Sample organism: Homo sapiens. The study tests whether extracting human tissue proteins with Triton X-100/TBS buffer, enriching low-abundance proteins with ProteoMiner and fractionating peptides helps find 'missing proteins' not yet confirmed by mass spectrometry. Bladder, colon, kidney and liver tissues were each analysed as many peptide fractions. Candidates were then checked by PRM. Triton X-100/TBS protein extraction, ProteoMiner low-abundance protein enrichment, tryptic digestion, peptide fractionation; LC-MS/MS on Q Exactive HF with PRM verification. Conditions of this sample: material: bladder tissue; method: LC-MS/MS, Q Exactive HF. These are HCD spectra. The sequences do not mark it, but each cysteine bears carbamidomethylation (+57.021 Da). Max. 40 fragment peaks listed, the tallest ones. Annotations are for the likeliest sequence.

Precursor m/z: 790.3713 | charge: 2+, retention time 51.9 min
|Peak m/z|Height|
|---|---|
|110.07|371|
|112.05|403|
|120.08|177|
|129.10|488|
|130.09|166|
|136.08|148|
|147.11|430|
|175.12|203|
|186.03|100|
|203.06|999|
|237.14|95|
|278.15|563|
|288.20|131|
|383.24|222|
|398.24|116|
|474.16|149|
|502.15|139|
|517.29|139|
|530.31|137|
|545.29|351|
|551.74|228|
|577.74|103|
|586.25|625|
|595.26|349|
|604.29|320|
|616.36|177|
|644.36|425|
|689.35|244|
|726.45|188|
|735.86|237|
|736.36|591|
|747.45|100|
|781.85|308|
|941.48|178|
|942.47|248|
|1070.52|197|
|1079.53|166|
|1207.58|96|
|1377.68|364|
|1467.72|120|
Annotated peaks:
- Imm-H, 110.07
- Imm-F, 120.08
- y1-H2O, 129.10
- y1-NH3, 130.09
- y1, 147.11
- y2, 278.15
- b9++, 551.74
- b10-H2O++, 586.25
- b10++, 595.26
- y10++, 604.29
- y12++, 689.35
- precursor-NH3++, 781.85
- y8, 941.48
- y9, 1070.52
- y10, 1207.58
- y12, 1377.68
Peptide: [+42.0106]-CGIHETTFNSIMK
Confidence in the match: fairly confident
PTMs: acetylation on the N-terminus | Elemental formula: C67H106N18O22S2 | Error: +7.0 ppm | Intensity explained: 47% | Neutral mass: 1578.728 Da